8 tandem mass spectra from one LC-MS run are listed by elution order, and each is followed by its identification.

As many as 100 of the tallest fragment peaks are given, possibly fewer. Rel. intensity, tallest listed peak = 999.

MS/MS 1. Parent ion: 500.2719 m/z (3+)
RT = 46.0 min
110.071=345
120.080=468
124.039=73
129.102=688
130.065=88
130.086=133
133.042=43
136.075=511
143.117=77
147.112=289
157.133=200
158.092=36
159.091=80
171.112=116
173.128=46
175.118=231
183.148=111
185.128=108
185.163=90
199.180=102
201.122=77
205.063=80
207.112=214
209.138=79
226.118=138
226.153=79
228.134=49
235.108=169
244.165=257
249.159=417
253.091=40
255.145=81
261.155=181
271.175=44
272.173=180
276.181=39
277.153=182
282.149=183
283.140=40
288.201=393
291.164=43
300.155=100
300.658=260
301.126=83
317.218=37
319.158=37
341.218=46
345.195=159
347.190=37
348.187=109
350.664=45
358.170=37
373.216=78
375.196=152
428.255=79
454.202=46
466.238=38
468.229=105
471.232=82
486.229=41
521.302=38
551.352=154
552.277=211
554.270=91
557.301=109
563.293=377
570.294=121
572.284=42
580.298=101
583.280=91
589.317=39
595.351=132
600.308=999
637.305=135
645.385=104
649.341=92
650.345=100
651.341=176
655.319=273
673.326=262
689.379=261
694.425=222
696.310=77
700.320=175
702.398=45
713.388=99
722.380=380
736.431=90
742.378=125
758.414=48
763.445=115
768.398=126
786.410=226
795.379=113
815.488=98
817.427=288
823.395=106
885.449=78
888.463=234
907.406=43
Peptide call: HYGLTTIIPQNNK (prob. 99%)
Chemical formula: C67H107N19O20; Monoisotopic mass: 1497.7940 Da; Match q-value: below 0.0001
Peak identities: 147.112 y1 | 261.155 y2 | 375.196 y3 | 600.308 y5 | 300.658 y5^2 | 713.388 y6 | 301.126 b2 | 471.232 b4 | 572.284 b5 | 673.326 b6 | 786.410 b7 | 129.102 y1-H2O | 130.086 y1-NH3 | 358.170 y3-NH3 | 486.229 y4-NH3 | 583.280 y5-NH3 | 554.270 b5-H2O | 655.319 b6-H2O | 768.398 b7-H2O | 758.414 a7 | 454.202 internal-PQNN | 110.071 imm(H) | 136.075 imm(Y)
Probably co-isolated: TLHVEADGLPQYR (3+), giving 175.118 y1 | 466.238 y3 | 563.293 y4 | 651.341 b6 | 823.395 b8

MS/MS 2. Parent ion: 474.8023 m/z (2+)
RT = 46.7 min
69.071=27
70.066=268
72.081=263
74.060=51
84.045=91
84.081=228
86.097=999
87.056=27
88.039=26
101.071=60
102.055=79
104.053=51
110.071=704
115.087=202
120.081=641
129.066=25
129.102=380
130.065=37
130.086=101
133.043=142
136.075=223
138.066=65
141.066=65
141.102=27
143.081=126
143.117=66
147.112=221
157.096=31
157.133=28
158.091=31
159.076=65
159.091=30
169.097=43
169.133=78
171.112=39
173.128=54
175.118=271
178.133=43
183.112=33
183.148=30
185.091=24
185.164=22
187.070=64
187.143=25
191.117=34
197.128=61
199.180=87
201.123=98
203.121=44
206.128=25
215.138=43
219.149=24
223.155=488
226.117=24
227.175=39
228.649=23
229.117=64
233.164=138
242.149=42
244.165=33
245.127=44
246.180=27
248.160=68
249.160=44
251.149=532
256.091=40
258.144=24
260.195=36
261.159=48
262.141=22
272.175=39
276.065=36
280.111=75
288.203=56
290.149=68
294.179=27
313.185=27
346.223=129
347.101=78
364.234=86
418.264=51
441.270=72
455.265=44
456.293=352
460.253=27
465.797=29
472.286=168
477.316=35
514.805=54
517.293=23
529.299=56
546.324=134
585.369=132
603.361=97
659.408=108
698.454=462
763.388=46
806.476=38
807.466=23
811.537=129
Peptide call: HLLLPISR (prob. 99%)
Chemical formula: C44H77N13O10; Monoisotopic mass: 947.5916 Da; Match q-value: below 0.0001
Peak identities: 175.118 y1 | 472.286 y4 | 585.369 y5 | 698.454 y6 | 811.537 y7 | 251.149 b2 | 364.234 b3 | 477.316 b4 | 158.091 y1-NH3 | 455.265 y4-NH3 | 346.223 b3-H2O | 223.155 a2 | 465.797 prec-H2O^2 | 173.128 internal-IS-CO | 183.112 internal-IS-H2O | 199.180 internal-LL-CO | 201.123 internal-IS | 227.175 internal-LL | 70.066 imm(P) | 86.097 imm(L/I) | 110.071 imm(H)
Probably co-isolated: ADC(cam)FPALR (2+), giving 187.070 b2 | 288.203 y2 | 347.101 b3 | 456.293 y4 | 603.361 y5 | 763.388 y6

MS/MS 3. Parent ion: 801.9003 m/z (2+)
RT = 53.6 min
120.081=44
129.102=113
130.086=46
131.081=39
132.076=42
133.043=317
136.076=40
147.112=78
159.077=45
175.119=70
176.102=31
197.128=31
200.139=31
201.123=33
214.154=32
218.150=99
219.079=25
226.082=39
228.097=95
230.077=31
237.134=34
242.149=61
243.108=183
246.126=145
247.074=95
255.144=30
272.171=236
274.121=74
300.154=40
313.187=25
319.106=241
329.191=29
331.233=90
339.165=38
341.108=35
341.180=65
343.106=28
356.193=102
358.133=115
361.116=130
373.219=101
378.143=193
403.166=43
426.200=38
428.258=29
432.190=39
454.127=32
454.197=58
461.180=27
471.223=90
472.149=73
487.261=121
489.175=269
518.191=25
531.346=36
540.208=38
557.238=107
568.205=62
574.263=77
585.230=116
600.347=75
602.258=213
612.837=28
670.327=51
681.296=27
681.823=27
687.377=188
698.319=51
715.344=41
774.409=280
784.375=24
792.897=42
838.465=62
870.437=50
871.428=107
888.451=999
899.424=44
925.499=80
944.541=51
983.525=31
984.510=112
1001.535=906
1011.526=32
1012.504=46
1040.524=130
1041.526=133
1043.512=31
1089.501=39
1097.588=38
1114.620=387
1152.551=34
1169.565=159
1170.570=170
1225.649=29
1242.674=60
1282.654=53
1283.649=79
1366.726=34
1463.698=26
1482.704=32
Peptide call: MDNQLINSSLNTPR (prob. 99%)
Chemical formula: C65H111N21O24S; Monoisotopic mass: 1601.7832 Da; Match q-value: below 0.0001
Peak identities: 175.119 y1 | 272.171 y2 | 373.219 y3 | 487.261 y4 | 600.347 y5 | 687.377 y6 | 774.409 y7 | 888.451 y8 | 1001.535 y9 | 1114.620 y10 | 1242.674 y11 | 247.074 b2 | 361.116 b3 | 489.175 b4 | 602.258 b5 | 715.344 b6 | 255.144 y2-NH3 | 356.193 y3-NH3 | 870.437 y8-H2O | 871.428 y8-NH3 | 983.525 y9-H2O | 984.510 y9-NH3 | 1097.588 y10-NH3 | 1225.649 y11-NH3 | 612.837 y11-H2O^2 | 343.106 b3-H2O | 472.149 b4-NH3 | 585.230 b5-NH3 | 698.319 b6-NH3 | 219.079 a2 | 461.180 a4 | 574.263 a5 | 792.897 prec-H2O^2 | 201.123 internal-SL | 214.154 internal-QL-CO | 230.077 internal-DN | 242.149 internal-QL | 243.108 internal-NQ | 358.133 internal-DNQ
Probably co-isolated: SAC(cam)LEDSGSYSIIAK (2+), giving 147.112 y1 | 159.077 b2 | 218.150 y2 | 319.106 b3 | 331.233 y3 | 432.190 b4 | 531.346 y5 | 838.465 y8 | 925.499 y9 | 1040.524 y10 | 1169.565 y11 | 1282.654 y12

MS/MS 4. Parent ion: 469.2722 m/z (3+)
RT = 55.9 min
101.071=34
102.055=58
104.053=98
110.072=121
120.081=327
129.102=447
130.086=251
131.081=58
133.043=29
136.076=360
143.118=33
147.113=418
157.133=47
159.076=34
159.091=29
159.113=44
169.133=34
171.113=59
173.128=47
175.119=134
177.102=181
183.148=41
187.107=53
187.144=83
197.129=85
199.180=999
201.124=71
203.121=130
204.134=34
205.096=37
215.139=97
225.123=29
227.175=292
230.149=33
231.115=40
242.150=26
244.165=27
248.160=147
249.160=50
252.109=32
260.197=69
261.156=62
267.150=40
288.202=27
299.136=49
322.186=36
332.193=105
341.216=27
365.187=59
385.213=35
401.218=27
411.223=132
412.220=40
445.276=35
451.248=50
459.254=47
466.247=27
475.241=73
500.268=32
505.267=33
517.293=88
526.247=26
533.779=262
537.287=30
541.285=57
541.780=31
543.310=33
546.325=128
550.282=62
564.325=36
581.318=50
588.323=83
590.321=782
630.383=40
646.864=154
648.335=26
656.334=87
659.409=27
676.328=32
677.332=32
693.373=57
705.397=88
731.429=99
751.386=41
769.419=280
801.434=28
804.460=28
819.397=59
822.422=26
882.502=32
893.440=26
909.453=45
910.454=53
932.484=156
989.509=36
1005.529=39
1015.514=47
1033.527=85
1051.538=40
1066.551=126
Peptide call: IILGVDRLDYTK (prob. 99%)
Chemical formula: C64H108N16O19; Monoisotopic mass: 1404.7977 Da; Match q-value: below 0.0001
Peak identities: 147.113 y1 | 248.160 y2 | 411.223 y3 | 526.247 y4 | 910.454 y7 | 505.267 y8^2 | 1066.551 y9 | 533.779 y9^2 | 590.321 y10^2 | 646.864 y11^2 | 227.175 b2 | 129.102 y1-H2O | 130.086 y1-NH3 | 230.149 y2-H2O | 893.440 y7-NH3 | 581.318 y10-H2O^2 | 199.180 a2 | 143.118 internal-LG-CO | 171.113 internal-LG | 136.076 imm(Y)

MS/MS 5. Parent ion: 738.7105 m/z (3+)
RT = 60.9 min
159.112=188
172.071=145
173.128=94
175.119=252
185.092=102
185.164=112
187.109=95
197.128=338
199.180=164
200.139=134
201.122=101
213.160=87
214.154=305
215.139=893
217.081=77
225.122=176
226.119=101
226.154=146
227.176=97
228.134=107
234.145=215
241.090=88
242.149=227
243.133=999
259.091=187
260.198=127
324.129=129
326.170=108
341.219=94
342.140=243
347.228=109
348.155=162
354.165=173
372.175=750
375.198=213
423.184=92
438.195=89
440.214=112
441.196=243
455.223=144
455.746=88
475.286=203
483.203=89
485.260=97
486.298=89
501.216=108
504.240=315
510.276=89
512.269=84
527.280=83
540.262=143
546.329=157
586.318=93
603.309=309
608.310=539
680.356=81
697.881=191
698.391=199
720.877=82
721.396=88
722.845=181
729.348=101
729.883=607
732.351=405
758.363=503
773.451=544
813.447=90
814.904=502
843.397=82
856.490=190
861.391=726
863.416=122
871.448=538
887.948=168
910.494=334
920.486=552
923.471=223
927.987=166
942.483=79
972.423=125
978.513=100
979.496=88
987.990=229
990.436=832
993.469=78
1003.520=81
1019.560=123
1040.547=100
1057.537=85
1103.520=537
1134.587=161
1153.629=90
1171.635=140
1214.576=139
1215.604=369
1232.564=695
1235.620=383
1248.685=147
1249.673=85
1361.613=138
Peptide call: NGSTIILANDPDADRLAC(cam)AVK (prob. 99%)
Chemical formula: C92H156N28O33S; Monoisotopic mass: 2213.1110 Da; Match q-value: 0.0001
Peak identities: 159.112 y3^2 | 1215.604 y11 | 608.310 y11^2 | 722.845 y13^2 | 758.363 y14^2 | 814.904 y15^2 | 871.448 y16^2 | 927.987 y17^2 | 978.513 y18^2 | 172.071 b2 | 586.318 b6 | 241.090 b3-H2O | 342.140 b4-H2O | 455.223 b5-H2O
Probably co-isolated: QLTDVM(ox)GGLAGALSK (2+), giving 234.145 y2 | 242.149 b2 | 347.228 y3 | 475.286 y5 | 773.451 y9 | 920.486 y10 | 1134.587 y12 | 1235.620 y13

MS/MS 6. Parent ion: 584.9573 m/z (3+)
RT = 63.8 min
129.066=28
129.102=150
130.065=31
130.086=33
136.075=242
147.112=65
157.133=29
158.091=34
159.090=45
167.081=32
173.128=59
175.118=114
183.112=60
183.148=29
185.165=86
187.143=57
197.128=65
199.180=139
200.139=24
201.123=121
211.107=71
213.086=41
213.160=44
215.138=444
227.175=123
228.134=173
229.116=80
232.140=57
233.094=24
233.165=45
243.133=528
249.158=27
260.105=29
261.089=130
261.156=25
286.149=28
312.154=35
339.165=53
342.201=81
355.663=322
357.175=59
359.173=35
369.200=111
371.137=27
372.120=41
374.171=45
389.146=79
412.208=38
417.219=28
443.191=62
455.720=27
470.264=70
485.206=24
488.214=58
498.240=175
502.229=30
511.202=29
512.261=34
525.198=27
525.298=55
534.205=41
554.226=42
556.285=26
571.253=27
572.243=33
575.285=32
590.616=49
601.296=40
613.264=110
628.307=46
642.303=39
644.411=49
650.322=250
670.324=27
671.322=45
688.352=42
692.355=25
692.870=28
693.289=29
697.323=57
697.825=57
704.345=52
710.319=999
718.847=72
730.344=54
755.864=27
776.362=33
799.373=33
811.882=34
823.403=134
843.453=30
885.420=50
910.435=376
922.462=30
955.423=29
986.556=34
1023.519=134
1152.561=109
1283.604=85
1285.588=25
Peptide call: LEVQMEISLPDEHGR (prob. 99%)
Chemical formula: C74H121N21O26S; Monoisotopic mass: 1751.8512 Da; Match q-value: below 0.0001
Peak identities: 175.118 y1 | 232.140 y2 | 369.200 y3 | 498.240 y4 | 613.264 y5 | 710.319 y6 | 355.663 y6^2 | 823.403 y7 | 412.208 y7^2 | 910.435 y8 | 455.720 y8^2 | 1023.519 y9 | 512.261 y9^2 | 1152.561 y10 | 1283.604 y11 | 642.303 y11^2 | 755.864 y13^2 | 243.133 b2 | 342.201 b3 | 470.264 b4 | 601.296 b5 | 730.344 b6 | 158.091 y1-NH3 | 693.289 y6-NH3 | 697.323 y12-H2O^2 | 697.825 y12-NH3^2 | 811.882 y14-NH3^2 | 215.138 a2 | 173.128 internal-IS-CO | 183.112 internal-IS-H2O | 200.139 internal-VQ-CO | 201.123 internal-IS | 211.107 internal-EV-H2O | 213.086 internal-PD | 228.134 internal-VQ | 229.116 internal-EV | 233.094 internal-ME-CO | 260.105 internal-QM | 261.089 internal-ME | 339.165 internal-EVQ-H2O | 357.175 internal-EVQ | 359.173 internal-VQM | 371.137 internal-QME-H2O | 374.171 internal-MEI | 389.146 internal-QME | 488.214 internal-EVQM | 502.229 internal-QMEI

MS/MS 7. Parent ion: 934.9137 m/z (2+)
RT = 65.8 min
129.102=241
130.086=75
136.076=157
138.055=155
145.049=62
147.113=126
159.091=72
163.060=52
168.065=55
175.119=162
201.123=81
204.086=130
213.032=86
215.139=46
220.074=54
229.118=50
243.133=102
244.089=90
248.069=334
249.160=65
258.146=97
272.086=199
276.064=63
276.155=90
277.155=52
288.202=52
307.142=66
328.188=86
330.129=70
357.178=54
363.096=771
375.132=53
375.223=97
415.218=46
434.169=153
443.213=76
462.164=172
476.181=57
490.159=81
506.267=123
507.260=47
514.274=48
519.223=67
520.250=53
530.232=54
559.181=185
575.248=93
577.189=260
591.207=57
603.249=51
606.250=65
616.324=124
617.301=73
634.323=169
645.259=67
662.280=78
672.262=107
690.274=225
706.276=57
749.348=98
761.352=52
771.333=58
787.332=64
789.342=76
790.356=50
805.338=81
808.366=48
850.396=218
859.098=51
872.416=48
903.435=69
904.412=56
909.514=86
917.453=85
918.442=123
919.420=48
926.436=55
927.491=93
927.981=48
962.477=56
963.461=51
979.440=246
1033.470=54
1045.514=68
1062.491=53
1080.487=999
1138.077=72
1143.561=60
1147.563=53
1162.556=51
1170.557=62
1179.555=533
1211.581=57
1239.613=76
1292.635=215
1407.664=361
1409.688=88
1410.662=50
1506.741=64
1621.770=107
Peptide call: SC(cam)DVDLVTETDQMVEK (prob. 99%)
Chemical formula: C75H125N19O32S2; Monoisotopic mass: 1867.8179 Da; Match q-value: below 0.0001
Peak identities: 147.113 y1 | 276.155 y2 | 375.223 y3 | 506.267 y4 | 634.323 y5 | 749.348 y6 | 850.396 y7 | 979.440 y8 | 1080.487 y9 | 1179.555 y10 | 1292.635 y11 | 1407.664 y12 | 1506.741 y13 | 1621.770 y14 | 248.069 b2 | 363.096 b3 | 462.164 b4 | 577.189 b5 | 690.274 b6 | 789.342 b7 | 129.102 y1-H2O | 130.086 y1-NH3 | 258.146 y2-H2O | 617.301 y5-NH3 | 559.181 b5-H2O | 672.262 b6-H2O | 771.333 b7-H2O | 220.074 a2 | 434.169 a4 | 662.280 a6 | 761.352 a7 | 201.123 internal-VT | 229.118 internal-DL | 276.064 internal-C(cam)D | 328.188 internal-VDL | 330.129 internal-DVD | 375.132 internal-C(cam)DV | 443.213 internal-DVDL | 476.181 internal-TDQM | 490.159 internal-C(cam)DVD

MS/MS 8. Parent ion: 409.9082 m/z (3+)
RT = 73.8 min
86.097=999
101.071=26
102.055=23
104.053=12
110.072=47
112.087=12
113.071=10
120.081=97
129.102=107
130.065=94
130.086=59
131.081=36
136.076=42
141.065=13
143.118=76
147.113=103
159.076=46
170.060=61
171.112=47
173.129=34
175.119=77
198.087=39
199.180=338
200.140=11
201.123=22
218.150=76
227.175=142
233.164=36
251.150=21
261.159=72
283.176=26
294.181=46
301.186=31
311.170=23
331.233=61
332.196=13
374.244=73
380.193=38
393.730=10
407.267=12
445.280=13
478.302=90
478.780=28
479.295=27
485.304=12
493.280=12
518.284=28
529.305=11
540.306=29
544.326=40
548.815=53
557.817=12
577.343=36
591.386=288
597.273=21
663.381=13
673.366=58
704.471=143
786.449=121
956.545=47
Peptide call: IGTGILEHLFK (prob. 99%)
Chemical formula: C58H94N14O15; Monoisotopic mass: 1226.7023 Da; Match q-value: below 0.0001
Peak identities: 147.113 y1 | 294.181 y2 | 407.267 y3 | 544.326 y4 | 673.366 y5 | 786.449 y6 | 393.730 y6^2 | 956.545 y8 | 478.780 y8^2 | 529.305 y9^2 | 557.817 y10^2 | 171.112 b2 | 129.102 y1-H2O | 130.086 y1-NH3 | 548.815 y10-H2O^2 | 311.170 b4-H2O | 143.118 a2 | 131.081 internal-GT-CO | 141.065 internal-GT-H2O | 159.076 internal-GT | 199.180 internal-IL-CO | 227.175 internal-IL | 233.164 internal-LF-CO | 251.150 internal-HL | 261.159 internal-LF | 380.193 internal-LEH | 493.280 internal-ILEH | 86.097 imm(L/I) | 102.055 imm(E) | 110.072 imm(H) | 120.081 imm(F)

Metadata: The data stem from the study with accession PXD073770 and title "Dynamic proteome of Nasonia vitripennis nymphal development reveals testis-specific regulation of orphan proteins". The sample originates from Nasonia vitripennis. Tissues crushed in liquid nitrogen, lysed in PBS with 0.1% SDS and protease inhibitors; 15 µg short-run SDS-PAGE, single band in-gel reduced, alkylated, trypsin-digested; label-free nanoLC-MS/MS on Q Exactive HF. Peptides were generated by digestion with trypsin. Instrument | Q Exactive HF.